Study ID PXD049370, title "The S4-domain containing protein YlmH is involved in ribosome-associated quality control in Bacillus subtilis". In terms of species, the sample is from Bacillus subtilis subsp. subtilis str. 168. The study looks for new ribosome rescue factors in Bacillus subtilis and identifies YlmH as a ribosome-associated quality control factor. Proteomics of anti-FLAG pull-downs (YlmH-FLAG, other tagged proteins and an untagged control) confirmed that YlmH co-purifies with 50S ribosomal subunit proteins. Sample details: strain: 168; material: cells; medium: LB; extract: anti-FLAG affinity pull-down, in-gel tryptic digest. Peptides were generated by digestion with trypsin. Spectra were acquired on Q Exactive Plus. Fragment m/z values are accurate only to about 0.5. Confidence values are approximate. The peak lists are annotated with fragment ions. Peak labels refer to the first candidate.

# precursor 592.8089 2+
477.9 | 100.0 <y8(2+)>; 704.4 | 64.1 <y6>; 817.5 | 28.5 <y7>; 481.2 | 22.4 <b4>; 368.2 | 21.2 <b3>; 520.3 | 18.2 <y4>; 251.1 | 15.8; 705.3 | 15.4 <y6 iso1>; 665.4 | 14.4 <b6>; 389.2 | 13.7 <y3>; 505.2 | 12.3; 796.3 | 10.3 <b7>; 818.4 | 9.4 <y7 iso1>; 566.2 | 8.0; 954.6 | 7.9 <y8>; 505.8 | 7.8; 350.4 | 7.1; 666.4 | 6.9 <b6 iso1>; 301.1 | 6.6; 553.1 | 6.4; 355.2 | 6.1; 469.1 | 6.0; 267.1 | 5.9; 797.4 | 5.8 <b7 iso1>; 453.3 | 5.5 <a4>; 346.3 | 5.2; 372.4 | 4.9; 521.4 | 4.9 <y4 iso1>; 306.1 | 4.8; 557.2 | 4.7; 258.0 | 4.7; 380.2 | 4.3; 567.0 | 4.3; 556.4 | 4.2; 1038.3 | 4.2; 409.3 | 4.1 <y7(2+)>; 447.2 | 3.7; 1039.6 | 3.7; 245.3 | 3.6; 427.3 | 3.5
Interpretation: TEHLLAMNQK
Match confidence: 99%
Elemental formula: C50H85N15O16S
Monoisotopic mass: 1183.6019 Da
Precursor error: +1.1 ppm
Matched intensity: 72%
Bonds covered: 5 of 9
Source protein: PhoH-like protein (phoH, P46343)
Species: Bacillus subtilis
Observed mass: 1183.603 Da